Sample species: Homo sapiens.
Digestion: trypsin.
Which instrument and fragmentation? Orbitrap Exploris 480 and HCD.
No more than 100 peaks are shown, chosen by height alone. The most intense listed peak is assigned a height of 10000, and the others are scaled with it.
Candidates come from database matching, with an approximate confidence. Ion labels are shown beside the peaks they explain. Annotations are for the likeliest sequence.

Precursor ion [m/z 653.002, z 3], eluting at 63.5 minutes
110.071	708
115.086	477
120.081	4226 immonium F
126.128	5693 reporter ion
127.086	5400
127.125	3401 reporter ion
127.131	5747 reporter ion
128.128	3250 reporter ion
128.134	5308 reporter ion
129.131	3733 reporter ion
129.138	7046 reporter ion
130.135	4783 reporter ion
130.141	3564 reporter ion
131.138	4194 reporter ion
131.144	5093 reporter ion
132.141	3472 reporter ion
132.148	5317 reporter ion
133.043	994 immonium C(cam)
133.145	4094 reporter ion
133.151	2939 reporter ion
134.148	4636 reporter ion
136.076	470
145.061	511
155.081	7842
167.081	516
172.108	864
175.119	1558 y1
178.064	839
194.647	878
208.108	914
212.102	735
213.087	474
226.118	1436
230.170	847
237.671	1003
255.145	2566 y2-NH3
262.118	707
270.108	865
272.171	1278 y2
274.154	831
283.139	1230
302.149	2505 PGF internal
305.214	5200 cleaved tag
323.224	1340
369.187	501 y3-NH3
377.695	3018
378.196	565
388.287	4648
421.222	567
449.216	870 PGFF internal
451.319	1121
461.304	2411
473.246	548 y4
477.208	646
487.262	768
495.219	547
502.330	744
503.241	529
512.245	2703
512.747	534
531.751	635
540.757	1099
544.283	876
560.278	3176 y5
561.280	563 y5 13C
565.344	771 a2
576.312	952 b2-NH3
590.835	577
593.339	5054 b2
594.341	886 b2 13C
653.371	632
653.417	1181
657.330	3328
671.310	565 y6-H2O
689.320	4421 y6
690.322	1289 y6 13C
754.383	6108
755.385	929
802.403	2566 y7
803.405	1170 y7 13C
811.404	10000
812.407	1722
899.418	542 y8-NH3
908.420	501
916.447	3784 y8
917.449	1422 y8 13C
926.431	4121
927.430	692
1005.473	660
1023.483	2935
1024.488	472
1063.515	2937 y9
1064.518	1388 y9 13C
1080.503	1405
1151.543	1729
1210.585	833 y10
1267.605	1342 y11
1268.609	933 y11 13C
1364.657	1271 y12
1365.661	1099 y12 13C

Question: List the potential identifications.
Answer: C[Carbamidomethyl]K[TMTpro]PGFFNLESSNPR
P(correct): 99%

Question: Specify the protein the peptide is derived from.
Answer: Laminin subunit gamma-1 (LAMC1, P11047), residues 477 to 490.

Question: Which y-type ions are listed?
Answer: y1, y2, y4, y5, y6, y7, y8, y9, y10, y11 and y12.